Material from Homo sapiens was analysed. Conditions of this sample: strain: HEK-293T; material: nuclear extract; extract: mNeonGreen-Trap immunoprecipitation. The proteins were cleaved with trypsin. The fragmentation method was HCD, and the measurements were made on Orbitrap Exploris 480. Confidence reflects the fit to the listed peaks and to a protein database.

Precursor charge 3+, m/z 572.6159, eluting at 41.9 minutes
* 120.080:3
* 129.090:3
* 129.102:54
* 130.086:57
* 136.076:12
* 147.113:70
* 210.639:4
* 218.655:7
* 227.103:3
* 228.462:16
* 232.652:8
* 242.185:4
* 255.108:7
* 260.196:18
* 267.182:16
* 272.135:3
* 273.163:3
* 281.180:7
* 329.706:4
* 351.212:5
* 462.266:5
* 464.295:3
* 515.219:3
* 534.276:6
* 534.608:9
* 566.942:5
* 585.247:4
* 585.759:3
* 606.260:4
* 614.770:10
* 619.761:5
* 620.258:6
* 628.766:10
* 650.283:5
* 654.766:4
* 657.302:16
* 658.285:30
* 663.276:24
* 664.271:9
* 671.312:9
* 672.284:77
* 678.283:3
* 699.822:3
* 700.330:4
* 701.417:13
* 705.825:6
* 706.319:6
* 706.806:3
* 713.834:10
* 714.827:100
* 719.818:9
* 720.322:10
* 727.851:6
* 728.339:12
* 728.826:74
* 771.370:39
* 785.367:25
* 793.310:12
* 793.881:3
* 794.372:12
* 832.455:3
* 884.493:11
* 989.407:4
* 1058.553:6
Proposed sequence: DRENYDRGYSSLLK
Confidence: 99%
Modifications: none
Bonds covered: 10 of 13
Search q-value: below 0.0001
Protein's organism: Homo sapiens
Observed mass: 1714.826 Da
Stretches of unproven order: E3-N4, R7-Y9
Fragment ions: 129.10 y1-H2O | 130.09 y1-NH3 | 136.08 imm Y | 147.11 y1 | 242.19 y2-H2O | 255.11 b2-NH3 | 260.20 y2 | 272.14 b2 | 462.27 y8²⁺ | 515.22 b4 | 534.28 y13³⁺ | 534.61 y13³⁺ isotope | 566.94 parent-NH3³⁺ | 585.25 b9²⁺ | 619.76 b10-H2O²⁺ | 620.26 b10-NH3²⁺ | 628.77 b10²⁺ | 663.28 b11-H2O²⁺ | 672.28 b11²⁺ | 678.28 b5 | 719.82 b12-H2O²⁺ | 720.32 b12-H2O²⁺ isotope | 728.83 b12²⁺ | 785.37 b13²⁺ | 793.31 b6 | 989.41 b8-NH3
Apparently also in the isolation window: LPRPPPPEMPESLKK [z=3] - 464.30 b4 | 701.42 y6 | 832.46 y7 | 884.49 b8 | 1058.55 y9